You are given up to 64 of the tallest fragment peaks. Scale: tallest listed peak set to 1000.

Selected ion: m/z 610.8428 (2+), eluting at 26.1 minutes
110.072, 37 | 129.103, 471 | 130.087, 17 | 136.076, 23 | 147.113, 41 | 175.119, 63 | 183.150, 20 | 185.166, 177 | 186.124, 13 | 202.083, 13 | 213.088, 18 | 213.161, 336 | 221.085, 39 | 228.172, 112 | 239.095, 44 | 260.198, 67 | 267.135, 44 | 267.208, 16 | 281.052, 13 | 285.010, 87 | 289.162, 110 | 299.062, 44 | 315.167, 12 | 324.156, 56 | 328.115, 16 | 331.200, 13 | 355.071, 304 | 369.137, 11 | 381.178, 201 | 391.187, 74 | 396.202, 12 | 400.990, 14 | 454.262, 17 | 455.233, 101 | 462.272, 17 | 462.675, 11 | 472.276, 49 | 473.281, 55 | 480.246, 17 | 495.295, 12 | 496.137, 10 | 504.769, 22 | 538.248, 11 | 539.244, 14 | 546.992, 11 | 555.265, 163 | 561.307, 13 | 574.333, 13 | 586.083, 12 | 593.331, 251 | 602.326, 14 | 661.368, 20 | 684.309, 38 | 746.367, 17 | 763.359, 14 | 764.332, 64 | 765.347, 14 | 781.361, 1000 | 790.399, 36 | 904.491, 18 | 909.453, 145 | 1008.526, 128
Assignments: y1+ (175.119) | y2+ (289.162) | y4+ (555.265) | y5+ (684.309) | y6+ (781.361) | y6++ (391.187) | y7+ (909.453) | y7++ (455.233) | y8+ (1008.526) | y8++ (504.769) | y9++ (561.307) | b2+ (213.161) | y6-NH3+ (764.332) | a2+ (185.166) | prec-NH3++ (602.326) | internal-VK (228.172) | immonium H (110.072)
Leading candidate: VLVKPEHENR
Assignment confidence: 99%
Modified residues: none
Chemical formula: C53H89N17O16
Calculated monoisotopic mass: 1219.6673 Da
Matched intensity: 54%
Bond coverage: 8 of 9
From protein: Phosphatidylinositol 3,4,5-trisphosphate 5-phosphatase 2 (INPPL1, O15357)
Protein's organism: Homo sapiens
Observed mass: 1219.671 Da

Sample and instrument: Taxon: Homo sapiens. MS2 fragmentation method: HCD.